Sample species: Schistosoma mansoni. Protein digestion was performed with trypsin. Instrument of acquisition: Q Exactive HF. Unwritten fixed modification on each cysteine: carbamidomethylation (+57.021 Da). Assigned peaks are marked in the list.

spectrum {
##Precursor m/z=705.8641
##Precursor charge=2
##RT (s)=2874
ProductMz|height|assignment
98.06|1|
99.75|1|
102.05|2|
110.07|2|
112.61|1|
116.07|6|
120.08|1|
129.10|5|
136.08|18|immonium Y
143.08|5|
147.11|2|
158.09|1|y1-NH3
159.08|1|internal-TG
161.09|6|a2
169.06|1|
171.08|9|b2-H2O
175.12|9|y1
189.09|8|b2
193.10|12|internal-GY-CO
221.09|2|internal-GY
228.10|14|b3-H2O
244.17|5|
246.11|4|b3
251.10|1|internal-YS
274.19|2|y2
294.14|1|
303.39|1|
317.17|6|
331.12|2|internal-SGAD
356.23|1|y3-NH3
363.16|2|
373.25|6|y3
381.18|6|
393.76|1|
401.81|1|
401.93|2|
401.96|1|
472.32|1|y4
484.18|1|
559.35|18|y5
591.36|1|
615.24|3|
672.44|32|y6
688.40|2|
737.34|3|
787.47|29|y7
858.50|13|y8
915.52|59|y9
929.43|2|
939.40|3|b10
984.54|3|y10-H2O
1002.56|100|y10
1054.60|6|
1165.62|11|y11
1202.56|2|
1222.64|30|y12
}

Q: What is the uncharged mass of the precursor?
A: The calculation (m/z − 1.00728) × 2 returns 1409.714 Da.

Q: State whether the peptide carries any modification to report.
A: No, none to report.

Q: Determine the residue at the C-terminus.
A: Arginine, symbol R.

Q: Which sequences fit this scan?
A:
1. STGYSGADISVVVR, 99%

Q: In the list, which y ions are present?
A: y1, y2, y3, y4, y5, y6, y7, y8, y9, y10, y11 and y12.

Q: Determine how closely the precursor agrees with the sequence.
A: With a calculated m/z of 705.8648, the error comes to -1.0 ppm.